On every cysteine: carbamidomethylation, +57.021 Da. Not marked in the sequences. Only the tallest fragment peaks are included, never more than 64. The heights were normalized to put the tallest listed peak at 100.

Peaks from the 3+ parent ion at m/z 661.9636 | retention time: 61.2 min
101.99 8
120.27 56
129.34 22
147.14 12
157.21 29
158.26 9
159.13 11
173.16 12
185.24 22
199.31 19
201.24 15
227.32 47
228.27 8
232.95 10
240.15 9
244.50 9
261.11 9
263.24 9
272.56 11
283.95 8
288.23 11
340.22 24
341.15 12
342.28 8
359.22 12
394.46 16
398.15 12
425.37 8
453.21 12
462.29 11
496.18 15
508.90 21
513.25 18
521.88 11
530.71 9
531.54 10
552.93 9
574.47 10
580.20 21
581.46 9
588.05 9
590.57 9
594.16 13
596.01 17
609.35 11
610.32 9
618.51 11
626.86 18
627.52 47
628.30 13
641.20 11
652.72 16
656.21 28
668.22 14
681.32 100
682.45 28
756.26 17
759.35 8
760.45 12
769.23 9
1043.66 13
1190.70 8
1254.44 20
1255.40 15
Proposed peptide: DNEHIFSAEFITADCSK [0.99]
Elemental formula: C85H126N22O31S
Monoisotopic mass: 1982.8680 Da
Error: +0.5 ppm
Intensity explained: 34%
Bonds covered: 8 of 16
Protein match: mRNA cap guanine-N(7) methyltransferase (Rnmt, Q9D0L8)
Residues: 237-253
Order not fixed by the main ion series: D1-E3, S7-F10, A13-S16
Identified fragments: [(147.14, "y1"), (580.20, "y5"), (681.32, "y6"), (359.22, "b3"), (496.18, "b4"), (609.35, "b5"), (756.26, "b6"), (1190.70, "b10"), (596.01, "b10 2+"), (652.72, "b11 2+"), (513.25, "b9-H2O 2+"), (656.21, "precursor-H2O 3+"), (120.27, "imm F"), (682.45, "y6 iso1")]

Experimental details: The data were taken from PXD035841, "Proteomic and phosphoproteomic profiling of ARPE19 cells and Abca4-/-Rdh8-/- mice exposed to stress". Species listed for the study: Homo sapiens and Mus musculus. Sample details: genotype: Abca4-/-Rdh8-/- double knockout; material: retina. Cleavage enzyme: trypsin. For these measurements the instrument was Orbitrap Fusion Lumos and fragmentation was done by HCD. MS2 resolution: low (0.5 m/z tolerance).